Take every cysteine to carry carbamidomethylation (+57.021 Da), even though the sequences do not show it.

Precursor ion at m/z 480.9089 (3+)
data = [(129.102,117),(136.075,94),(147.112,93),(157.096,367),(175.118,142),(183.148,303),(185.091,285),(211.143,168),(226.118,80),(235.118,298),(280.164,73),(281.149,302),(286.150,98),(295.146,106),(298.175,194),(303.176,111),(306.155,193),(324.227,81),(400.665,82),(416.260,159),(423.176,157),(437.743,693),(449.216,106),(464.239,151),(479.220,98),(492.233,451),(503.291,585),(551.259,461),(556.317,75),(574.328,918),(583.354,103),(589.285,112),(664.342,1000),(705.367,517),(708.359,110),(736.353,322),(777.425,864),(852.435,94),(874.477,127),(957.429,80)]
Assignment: PHAWPFMASLQR (99%)
Modifications: none
Formula: C67H97N19O15S
Calculated monoisotopic mass: 1439.7132 Da
Share of listed intensity explained: 43%
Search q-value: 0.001
Neutral mass: 1439.705 Da
Interpreted peaks:
| m/z | ion |
|---|---|
| 175.118 | y1 |
| 235.118 | b2 |
| 286.150 | y2-NH3 |
| 295.146 | b5++ |
| 303.176 | y2 |
| 306.155 | b3 |
| 416.260 | y3 |
| 464.239 | a4 |
| 492.233 | b4 |
| 503.291 | y4 |
| 556.317 | y5-H2O |
| 574.328 | y5 |
| 589.285 | b5 |
| 705.367 | y6 |
| 708.359 | a6 |
| 736.353 | b6 |
| 852.435 | y7 |

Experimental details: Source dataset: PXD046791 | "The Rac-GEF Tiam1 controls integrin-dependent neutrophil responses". The sample was taken from Mus musculus. GST-Rac1-G15A pull-down on glutathione beads from fMLP-treated neutrophils; short SDS-PAGE, in-gel trypsin digestion, high-pH reversed-phase fractionation into four fractions (Oasis HLB tips); nanoLC-MS/MS on Orbitrap with FAIMS-Pro. Conditions of this sample: material: neutrophils; treatment: fMLP; bait GST-Rac1-G15A; extract: GST-Rac1-G15A pull-down, high-pH reversed-phase fractions. Proteolysis: trypsin. The peptide ions were fragmented by HCD; the mass spectrometer was Orbitrap Fusion Lumos.